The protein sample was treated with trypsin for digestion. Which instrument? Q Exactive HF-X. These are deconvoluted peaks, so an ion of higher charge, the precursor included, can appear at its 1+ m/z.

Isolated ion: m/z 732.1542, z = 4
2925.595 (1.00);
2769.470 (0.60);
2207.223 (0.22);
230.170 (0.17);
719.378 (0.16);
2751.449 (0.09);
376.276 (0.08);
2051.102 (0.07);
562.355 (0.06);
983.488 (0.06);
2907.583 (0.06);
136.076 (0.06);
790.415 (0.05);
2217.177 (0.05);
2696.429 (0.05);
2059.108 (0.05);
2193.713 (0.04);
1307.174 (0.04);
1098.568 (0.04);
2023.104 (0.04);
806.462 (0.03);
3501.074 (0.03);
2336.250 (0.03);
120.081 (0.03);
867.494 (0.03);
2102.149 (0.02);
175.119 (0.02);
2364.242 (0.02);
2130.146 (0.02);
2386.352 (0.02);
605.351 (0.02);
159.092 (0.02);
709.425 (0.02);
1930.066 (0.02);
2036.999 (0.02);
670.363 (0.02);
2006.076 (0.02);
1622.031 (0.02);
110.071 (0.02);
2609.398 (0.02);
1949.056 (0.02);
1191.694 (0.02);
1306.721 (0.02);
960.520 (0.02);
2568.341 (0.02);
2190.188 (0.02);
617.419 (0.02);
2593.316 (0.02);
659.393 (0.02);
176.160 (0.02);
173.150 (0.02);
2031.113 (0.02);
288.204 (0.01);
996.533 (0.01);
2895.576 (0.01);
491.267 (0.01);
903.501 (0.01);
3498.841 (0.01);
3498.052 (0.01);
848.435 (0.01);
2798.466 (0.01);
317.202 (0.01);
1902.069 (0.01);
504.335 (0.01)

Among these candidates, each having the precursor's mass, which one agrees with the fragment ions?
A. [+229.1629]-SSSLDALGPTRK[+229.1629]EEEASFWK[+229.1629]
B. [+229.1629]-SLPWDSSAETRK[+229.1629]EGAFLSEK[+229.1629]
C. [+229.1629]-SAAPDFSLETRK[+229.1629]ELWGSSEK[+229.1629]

[+229.1629]-SSSLDALGPTRK[+229.1629]EEEASFWK[+229.1629], candidate A. The matched b and y ions number 19 for A, 3 for B and 4 for C.

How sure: 0.99
Assigned peaks: 376.276 -> y1, 562.355 -> y2, 709.425 -> y3, 867.494 -> y5, 996.533 -> y6, 2023.104 -> y13, 2207.223 -> y15, 2609.398 -> y19, 317.202 -> b1, 491.267 -> b3, 719.378 -> b5, 790.415 -> b6, 903.501 -> b7, 960.520 -> b8, 1930.066 -> b14, 2059.108 -> b15, 2130.146 -> b16, 2217.177 -> b17, 2364.242 -> b18, 1949.056 -> y12-NH3, 2006.076 -> y13-NH3, 2190.188 -> y15-NH3, 1902.069 -> a14, 2031.113 -> a15, 2102.149 -> a16, 2336.250 -> a18, 2925.595 -> prec, 120.081 -> F immonium, 159.092 -> W immonium, 230.170 -> cleaved tag